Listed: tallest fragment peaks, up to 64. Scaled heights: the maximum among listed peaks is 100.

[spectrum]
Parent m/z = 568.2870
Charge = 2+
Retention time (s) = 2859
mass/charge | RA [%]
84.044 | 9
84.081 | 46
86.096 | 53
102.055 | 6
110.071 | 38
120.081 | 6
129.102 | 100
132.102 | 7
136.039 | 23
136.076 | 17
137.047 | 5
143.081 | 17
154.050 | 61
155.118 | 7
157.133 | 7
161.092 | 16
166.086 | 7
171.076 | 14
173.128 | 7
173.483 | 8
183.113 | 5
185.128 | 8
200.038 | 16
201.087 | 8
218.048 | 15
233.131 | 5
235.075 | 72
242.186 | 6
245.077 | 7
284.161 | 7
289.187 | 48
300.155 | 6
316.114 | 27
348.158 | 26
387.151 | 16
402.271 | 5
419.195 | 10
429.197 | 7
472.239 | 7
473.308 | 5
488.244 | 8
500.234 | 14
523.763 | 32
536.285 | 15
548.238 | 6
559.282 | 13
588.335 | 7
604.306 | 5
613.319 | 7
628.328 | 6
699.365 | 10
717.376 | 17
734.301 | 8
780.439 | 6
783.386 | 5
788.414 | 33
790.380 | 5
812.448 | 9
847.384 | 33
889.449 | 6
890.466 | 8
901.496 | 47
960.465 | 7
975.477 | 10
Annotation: 84.044 is E-H2O immonium, 84.081 is K-NH3 immonium, 86.096 is L/I immonium, 102.055 is E immonium, 143.081 is y2-H2O, 157.133 is int. LA-CO, 161.092 is y2, 171.076 is b2-CH4SO, 185.128 is int. LA, 201.087 is int. AE, 235.075 is b2, 242.186 is int. IK, 245.077 is int. ED, 284.161 is b3-CH4SO, 289.187 is y3, 300.155 is int. DAI, 316.114 is int. AED, 348.158 is b3, 387.151 is int. AEDA, 402.271 is y4, 419.195 is b4, 429.197 is int. LAED, 473.308 is y5, 488.244 is b9^2+, 523.763 is b10^2+, 536.285 is parent-CH4SO^2+, 548.238 is b5, 559.282 is parent-H2O^2+, 588.335 is y6, 699.365 is y7-H2O, 717.376 is y7, 734.301 is b7, 783.386 is b8-CH4SO, 788.414 is y8, 847.384 is b8, 901.496 is y9, 975.477 is b9
Putative peptide: SM(ox)LAEDAIKAA
Confidence in the match: 99%
Lower-ranked matches: none in contention
PTMs: oxidation on M2 | Elemental formula: C47H82N12O18S | Precursor error: +0.3 ppm | Intensity explained: 62% | Cleavages seen: 9 of 10 | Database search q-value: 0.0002 | Protein: Iron-sulfur cluster assembly enzyme ISCU (ISCU, Q9H1K1) | Protein's organism: Homo sapiens | Precursor neutral mass: 1134.559 Da

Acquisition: Material from Homo sapiens was analysed. Conditions of this sample: run type: fraction series; strain: SK-N-MC expressing HLA-A*02:01; material: cells; health: Ewing sarcoma; treatment: interferon gamma; dose: 100 IU/mL; time: 24 h; extract: HLA class I peptides (bb7.2 immunoprecipitation); fraction: 9. No protease step here; the peptides were measured undigested. Spectra from Orbitrap Fusion, fragmentation method HCD.